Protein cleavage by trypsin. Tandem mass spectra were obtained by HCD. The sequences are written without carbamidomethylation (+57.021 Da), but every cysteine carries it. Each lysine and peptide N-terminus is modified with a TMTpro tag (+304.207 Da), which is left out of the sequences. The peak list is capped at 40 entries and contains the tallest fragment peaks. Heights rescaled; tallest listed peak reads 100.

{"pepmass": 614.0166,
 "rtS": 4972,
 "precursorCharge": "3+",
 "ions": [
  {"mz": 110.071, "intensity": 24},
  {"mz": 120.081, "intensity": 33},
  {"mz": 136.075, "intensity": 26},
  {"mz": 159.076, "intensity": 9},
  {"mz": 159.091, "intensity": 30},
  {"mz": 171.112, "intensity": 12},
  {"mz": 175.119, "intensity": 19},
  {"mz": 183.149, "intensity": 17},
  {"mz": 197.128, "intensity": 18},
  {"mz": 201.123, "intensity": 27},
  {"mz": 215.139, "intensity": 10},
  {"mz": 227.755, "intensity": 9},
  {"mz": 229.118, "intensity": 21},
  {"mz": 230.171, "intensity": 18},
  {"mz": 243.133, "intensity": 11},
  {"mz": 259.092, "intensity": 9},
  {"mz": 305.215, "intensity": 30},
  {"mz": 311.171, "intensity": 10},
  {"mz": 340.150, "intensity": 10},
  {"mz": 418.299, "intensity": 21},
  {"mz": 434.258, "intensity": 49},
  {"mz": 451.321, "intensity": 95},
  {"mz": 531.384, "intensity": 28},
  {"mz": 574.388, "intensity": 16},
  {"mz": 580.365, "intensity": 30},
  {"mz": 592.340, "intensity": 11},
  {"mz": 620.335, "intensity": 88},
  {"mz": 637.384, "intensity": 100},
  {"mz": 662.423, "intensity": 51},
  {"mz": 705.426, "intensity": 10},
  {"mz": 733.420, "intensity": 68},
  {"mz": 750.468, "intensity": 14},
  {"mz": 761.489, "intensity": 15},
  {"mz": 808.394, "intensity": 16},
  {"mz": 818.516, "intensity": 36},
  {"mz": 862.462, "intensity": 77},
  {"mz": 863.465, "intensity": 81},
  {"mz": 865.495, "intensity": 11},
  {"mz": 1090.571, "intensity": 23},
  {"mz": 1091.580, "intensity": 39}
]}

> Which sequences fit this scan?
EWLEIDLGEK - 99%

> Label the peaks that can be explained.
ion	m/z
y1	451.321
y2	580.365
y3	637.384
y4	750.468
y5	865.495
b1	434.258
b2	620.335
b3	733.420
b4	862.462
b6	1090.571
a2	592.340
a3	705.426
LG internal	171.112
ID-28 internal	201.123
LE-28 internal	215.139
ID internal	229.118
LE internal	243.133
imm. W	159.091
cleaved tag	305.215
b4 13C	863.465

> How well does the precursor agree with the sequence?
Taking 614.0164 as the calculated m/z, the error equals +0.2 ppm.

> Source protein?
Discoidin, CUB and LCCL domain-containing protein 1 (DCBLD1, Q8N8Z6), residues 312 to 321.

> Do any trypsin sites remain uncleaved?
No missed sites.